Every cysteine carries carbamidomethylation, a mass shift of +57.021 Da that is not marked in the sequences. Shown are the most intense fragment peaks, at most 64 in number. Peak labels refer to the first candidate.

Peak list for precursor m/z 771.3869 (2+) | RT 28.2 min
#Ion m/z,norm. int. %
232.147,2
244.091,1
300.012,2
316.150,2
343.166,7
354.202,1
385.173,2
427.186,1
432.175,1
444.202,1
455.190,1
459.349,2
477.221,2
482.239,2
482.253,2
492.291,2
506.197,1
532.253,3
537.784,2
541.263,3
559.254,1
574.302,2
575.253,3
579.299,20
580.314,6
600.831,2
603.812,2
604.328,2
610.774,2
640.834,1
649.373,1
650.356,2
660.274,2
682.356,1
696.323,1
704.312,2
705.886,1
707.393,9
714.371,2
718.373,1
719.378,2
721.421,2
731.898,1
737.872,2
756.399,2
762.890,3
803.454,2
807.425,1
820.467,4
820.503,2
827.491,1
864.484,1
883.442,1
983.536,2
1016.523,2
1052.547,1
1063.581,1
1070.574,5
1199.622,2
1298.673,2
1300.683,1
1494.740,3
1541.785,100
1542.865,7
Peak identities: 232.147 -> y2; 482.239 -> y4; 579.299 -> y5; 707.393 -> y6; 354.202 -> y6 2+; 820.467 -> y7; 983.536 -> y8; 1070.574 -> y9; 1199.622 -> y10; 1298.673 -> y11; 244.091 -> b2; 343.166 -> b3; 482.253 -> b8 2+; 574.302 -> b10 2+; 803.454 -> y7-NH3; 1052.547 -> y9-H2O; 640.834 -> y11-H2O 2+; 455.190 -> b4-NH3; 762.890 -> prec-NH3 2+; 1541.785 -> prec
First choice: DQVESYIKPSYGR
Conf.: confident
Monoisotopic mass: 1540.7522 Da
Precursor mass error: +4.6 ppm
Matched intensity: 66%
Source protein: Uncharacterized protein At5g39570 (At5g39570, Q9FKA5)
Position in protein: 278-290
Species: Arabidopsis thaliana
Neutral mass: 1540.759 Da
Cleavage: one end was not made by the enzyme
Residues the ladder does not order: D1-Q2, G12-R13

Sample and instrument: Sample species: Arabidopsis thaliana. Sample details: material: seedlings; time: 10 days; extract: anti-GFP immunoprecipitation. The peptides come from proteins digested with trypsin. Fragmentation: CID; instrument: timsTOF Pro.